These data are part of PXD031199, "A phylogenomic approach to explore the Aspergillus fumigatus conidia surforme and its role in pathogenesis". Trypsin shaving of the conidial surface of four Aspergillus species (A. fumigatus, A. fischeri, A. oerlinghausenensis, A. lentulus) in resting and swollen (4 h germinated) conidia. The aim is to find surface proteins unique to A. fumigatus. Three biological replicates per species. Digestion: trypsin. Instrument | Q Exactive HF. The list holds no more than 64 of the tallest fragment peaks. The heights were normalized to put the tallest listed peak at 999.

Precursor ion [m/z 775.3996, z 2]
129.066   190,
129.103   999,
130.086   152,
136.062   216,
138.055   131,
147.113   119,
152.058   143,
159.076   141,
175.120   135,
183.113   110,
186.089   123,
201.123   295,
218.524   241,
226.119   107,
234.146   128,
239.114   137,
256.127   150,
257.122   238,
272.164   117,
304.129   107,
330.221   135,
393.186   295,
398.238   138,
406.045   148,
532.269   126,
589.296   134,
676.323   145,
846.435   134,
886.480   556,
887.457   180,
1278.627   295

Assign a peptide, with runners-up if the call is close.
SAIPGTHPLSGPSNSK - 0.99

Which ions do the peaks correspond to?
129.103 = y(1)-H2O; 130.086 = y(1)-NH3; 147.113 = y(1); 159.076 = b(2); 234.146 = y(2); 256.127 = int. PGT; 272.164 = b(3); 393.186 = int. PGTH; 532.269 = y(5); 589.296 = y(6); 676.323 = y(7); 886.480 = y(9); 1278.627 = y(13)

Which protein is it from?
DNA repair protein XRCC4 (NFIA_037690, A1CZM5, Neosartorya fischeri), residues 234 to 249.

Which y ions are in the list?
y1, y2, y5, y6, y7, y9 and y13.

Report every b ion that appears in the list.
b2 and b3.